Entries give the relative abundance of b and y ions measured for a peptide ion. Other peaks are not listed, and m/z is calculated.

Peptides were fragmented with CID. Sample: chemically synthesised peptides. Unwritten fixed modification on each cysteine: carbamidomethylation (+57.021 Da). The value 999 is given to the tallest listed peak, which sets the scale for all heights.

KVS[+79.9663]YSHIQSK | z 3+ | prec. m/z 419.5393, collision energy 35
(147.113,20) y1
(198.088,10) b3(2+)
(228.171,40) b2
(234.145,50) y2
(238.147,20) y4(2+)
(279.620,20) b4(2+)
(306.677,160) y5(2+)
(323.136,20) b5(2+)
(350.193,80) y6(2+)
(362.203,150) y3
(391.665,280) b6(2+)
(395.169,50) b3
(431.725,260) y7(2+)
(448.207,80) b7(2+)
(475.287,350) y4
(512.237,90) b8(2+)
(515.224,999) y8(2+)
(555.753,100) b9(2+)
(564.758,350) y9(2+)
(612.346,80) y5
(645.264,10) b5
(782.323,30) b6

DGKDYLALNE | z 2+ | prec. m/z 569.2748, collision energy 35
(262.103,380) y2
(301.151,20) b3
(375.187,220) y3
(382.185,30) b7(2+)
(416.178,40) b4
(438.727,170) b8(2+)
(446.225,280) y4
(483.251,20) y8(2+)
(495.748,250) b9(2+)
(511.761,40) y9(2+)
(559.309,60) y5
(579.241,100) b5
(692.325,480) b6
(722.372,30) y6
(763.362,629) b7
(837.399,50) y7
(876.446,999) b8
(990.489,260) b9

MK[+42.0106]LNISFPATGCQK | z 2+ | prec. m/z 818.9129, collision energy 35
(302.153,120) b2
(415.237,130) b3
(435.202,20) y3
(492.223,90) y4
(529.280,100) b4
(593.271,90) y5
(642.364,350) b5
(664.308,20) y6
(729.396,100) b6
(745.860,30) b13(2+)
(753.393,30) y13(2+)
(761.361,999) y7
(876.465,280) b7
(908.429,340) y8
(995.461,829) y9
(1044.555,30) b9
(1108.546,140) y10
(1145.602,30) b10
(1222.589,290) y11
(1335.673,280) y12
(1362.654,10) b12
(1490.713,20) b13

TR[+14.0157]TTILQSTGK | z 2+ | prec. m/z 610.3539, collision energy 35
(204.134,170) y2
(260.640,30) y5(2+)
(272.172,80) b2
(294.179,40) b5(2+)
(305.182,220) y3
(317.182,20) y6(2+)
(350.721,40) b6(2+)
(373.219,130) b3
(373.724,140) y7(2+)
(392.214,509) y4
(414.751,20) b7(2+)
(424.248,40) y8(2+)
(458.267,70) b8(2+)
(474.267,80) b4
(508.790,60) b9(2+)
(520.273,230) y5
(537.301,60) b10(2+)
(559.830,210) y10(2+)
(587.351,569) b5
(633.357,250) y6
(700.435,589) b6
(746.441,230) y7
(828.494,999) b7
(847.488,70) y8
(915.526,519) b8
(948.536,270) y9
(1016.573,579) b9
(1073.595,430) b10

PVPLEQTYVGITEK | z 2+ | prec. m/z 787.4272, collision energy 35
(377.203,20) y3
(490.287,10) y4
(536.308,10) b5
(547.309,40) y5
(646.377,20) y6
(689.367,999) y12(2+)
(809.440,20) y7
(910.488,20) y8
(1027.546,10) b9
(1038.547,30) y9
(1167.589,30) y10
(1197.651,20) b11
(1377.726,100) y12

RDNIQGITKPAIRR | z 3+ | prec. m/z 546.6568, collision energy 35
(175.119,190) y1
(258.174,20) y4(2+)
(272.135,80) b2
(306.701,310) y5(2+)
(314.164,20) b5(2+)
(331.220,20) y2
(342.675,40) b6(2+)
(370.748,90) y6(2+)
(386.178,50) b3
(399.217,50) b7(2+)
(421.272,130) y7(2+)
(444.304,60) y3
(449.741,80) b8(2+)
(477.814,30) y8(2+)
(499.262,100) b4
(506.325,130) y9(2+)
(513.788,50) b9(2+)
(515.341,270) y4
(562.315,420) b10(2+)
(570.354,60) y10(2+)
(597.833,10) b11(2+)
(612.394,659) y5
(627.321,200) b5
(654.375,20) b12(2+)
(684.342,440) b6
(732.426,999) b13(2+)
(740.489,70) y6
(741.431,490) y13(2+)
(797.426,280) b7
(841.537,50) y7
(898.474,270) b8
(1026.569,120) b9

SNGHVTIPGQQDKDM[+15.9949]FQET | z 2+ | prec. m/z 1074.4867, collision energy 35
(396.163,30) b4
(495.231,70) b5
(496.251,10) b10(2+)
(560.281,20) b11(2+)
(579.243,20) y9(2+)
(596.279,70) b6
(671.271,10) y5
(709.363,430) b7
(739.355,10) b14(2+)
(806.416,20) b8
(812.873,20) b15(2+)
(886.407,30) b16(2+)
(914.392,80) y7
(945.439,30) y16(2+)
(950.436,100) b17(2+)
(973.949,100) y17(2+)
(991.496,30) b10
(1014.958,270) b18(2+)
(1029.419,40) y8
(1030.971,40) y18(2+)
(1119.554,20) b11
(1157.478,20) y9
(1234.581,50) b12
(1342.558,20) y11
(1362.676,20) b13
(1439.611,999) y12
(1477.703,40) b14
(1552.695,60) y13
(1624.738,10) b15
(1653.742,80) y14
(1752.811,30) y15
(1771.807,20) b16

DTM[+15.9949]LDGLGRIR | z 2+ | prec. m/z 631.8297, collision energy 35
(288.203,30) y2
(336.219,999) y6(2+)
(364.117,60) b3
(393.733,20) y7(2+)
(450.275,30) y8(2+)
(477.201,50) b4
(488.232,20) b9(2+)
(501.326,30) y4
(523.792,30) y9(2+)
(574.316,789) y10(2+)
(592.228,230) b5
(614.410,90) y5
(671.431,559) y6
(762.334,10) b7
(786.458,10) y7
(975.456,20) b9
(1088.541,50) b10

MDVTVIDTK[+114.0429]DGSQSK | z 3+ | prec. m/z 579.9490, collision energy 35
(234.145,30) y2
(247.075,240) b2
(346.143,150) b3
(362.203,10) y3
(432.215,50) y7(2+)
(447.191,70) b4
(449.235,40) y4
(482.738,200) y8(2+)
(506.257,160) y5
(540.252,220) y9(2+)
(546.259,110) b5
(559.282,40) b9(2+)
(596.794,380) y10(2+)
(616.795,30) b10(2+)
(621.284,200) y6
(645.306,20) b11(2+)
(646.328,450) y11(2+)
(659.343,60) b6
(688.822,60) b12(2+)
(696.852,789) y12(2+)
(746.386,999) y13(2+)
(752.851,20) b13(2+)
(774.370,40) b7
(796.367,200) b14(2+)
(803.900,769) y14(2+)
(863.422,20) y7
(875.418,10) b8
(964.469,30) y8
(1079.496,40) y9
(1192.580,30) y10